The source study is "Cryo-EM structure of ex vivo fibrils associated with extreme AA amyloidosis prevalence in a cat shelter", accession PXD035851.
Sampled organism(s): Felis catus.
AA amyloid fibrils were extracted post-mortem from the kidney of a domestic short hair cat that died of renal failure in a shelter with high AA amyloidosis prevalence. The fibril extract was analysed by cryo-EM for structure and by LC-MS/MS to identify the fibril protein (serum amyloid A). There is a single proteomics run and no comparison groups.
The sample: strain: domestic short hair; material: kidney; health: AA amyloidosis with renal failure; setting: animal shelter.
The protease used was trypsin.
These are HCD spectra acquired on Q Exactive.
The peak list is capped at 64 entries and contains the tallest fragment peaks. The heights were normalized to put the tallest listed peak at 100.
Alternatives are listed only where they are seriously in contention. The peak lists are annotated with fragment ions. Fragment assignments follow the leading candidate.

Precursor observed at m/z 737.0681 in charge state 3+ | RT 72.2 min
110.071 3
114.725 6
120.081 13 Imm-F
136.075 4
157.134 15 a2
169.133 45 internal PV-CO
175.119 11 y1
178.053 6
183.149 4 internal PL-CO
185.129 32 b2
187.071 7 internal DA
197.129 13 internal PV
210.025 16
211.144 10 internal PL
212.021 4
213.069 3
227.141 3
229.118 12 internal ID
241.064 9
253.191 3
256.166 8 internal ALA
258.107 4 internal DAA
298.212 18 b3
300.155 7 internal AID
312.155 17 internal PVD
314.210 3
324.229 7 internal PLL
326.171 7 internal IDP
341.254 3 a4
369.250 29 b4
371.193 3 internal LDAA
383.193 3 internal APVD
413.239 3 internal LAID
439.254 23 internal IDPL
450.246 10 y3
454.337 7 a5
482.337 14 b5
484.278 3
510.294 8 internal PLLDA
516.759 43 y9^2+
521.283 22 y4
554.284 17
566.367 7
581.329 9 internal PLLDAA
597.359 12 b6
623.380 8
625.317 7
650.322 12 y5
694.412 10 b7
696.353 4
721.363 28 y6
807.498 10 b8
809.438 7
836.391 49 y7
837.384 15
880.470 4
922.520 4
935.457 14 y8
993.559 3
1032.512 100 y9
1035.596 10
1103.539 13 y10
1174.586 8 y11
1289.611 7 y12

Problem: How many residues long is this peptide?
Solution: The peptide has 21 residues.

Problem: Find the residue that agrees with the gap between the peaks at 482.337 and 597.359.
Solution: It works out to 115.022, which fits aspartate (D) (residue mass 115.027).

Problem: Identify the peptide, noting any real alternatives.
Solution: LALAIDPLLDAAPVDAEAFQR 99%

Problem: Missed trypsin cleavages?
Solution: It has none.